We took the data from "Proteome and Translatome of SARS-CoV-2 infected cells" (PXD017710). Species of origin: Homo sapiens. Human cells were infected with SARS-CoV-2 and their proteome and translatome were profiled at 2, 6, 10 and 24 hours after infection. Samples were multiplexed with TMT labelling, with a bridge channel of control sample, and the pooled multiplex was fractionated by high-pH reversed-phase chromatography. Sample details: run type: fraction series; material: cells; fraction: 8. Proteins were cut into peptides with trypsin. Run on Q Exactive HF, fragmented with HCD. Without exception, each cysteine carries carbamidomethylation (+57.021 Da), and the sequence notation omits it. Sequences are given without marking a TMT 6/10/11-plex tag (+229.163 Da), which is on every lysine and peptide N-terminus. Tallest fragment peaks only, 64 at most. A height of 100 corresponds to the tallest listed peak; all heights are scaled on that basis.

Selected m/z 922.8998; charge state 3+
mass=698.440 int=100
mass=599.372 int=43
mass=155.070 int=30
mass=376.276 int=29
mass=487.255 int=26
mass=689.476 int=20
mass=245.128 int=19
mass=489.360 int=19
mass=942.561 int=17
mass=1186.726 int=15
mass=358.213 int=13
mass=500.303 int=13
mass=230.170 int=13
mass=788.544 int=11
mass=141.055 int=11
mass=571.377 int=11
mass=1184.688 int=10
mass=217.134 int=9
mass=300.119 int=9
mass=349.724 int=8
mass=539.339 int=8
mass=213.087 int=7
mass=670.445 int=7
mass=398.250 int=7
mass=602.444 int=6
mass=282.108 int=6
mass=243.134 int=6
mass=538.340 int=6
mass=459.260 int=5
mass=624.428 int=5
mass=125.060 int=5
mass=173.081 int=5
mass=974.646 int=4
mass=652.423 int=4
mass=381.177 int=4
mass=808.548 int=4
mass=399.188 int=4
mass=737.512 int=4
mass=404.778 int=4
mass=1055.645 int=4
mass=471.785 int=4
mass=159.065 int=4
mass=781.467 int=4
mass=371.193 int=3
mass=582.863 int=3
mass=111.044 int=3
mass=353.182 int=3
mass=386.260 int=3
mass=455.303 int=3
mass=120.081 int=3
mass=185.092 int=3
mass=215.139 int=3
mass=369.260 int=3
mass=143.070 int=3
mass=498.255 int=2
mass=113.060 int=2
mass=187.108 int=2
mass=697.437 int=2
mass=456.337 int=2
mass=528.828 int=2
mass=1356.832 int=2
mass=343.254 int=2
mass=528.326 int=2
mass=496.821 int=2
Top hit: GVNVVPFLELIGLPDSVVSILK, probability 99%
Elemental formula: C125[13C]8H222N26[15N]2O34; Theoretical neutral mass: 2765.6712 Da; Error: +2.3 ppm; Matched intensity: 74%; Protein: Protein FAM210A (FAM210A, Q96ND0); Location: 159-180; Species: Homo sapiens
Marked peaks:
m/z 120.081: F immonium
m/z 185.092: internal-PD-CO
m/z 187.108: internal-SV
m/z 213.087: internal-PD
m/z 215.139: internal-LE-CO
m/z 217.134: internal-PF-CO
m/z 230.170: tag ion
m/z 243.134: internal-LE
m/z 245.128: internal-PF
m/z 282.108: internal-PDS-H2O
m/z 300.119: internal-PDS
m/z 358.213: internal-PFL
m/z 376.276: y1
m/z 386.260: b2
m/z 399.188: internal-PDSV
m/z 487.255: internal-PFLE
m/z 489.360: y2
m/z 498.255: internal-PDSVV
m/z 500.303: b3
m/z 571.377: a4
m/z 599.372: b4
m/z 602.444: y3
m/z 670.445: a5
m/z 689.476: y4
m/z 698.440: b5
m/z 788.544: y5
m/z 942.561: b7
m/z 974.646: y7
m/z 1055.645: b8
m/z 1184.688: b9
m/z 1186.726: y9
m/z 1356.832: y11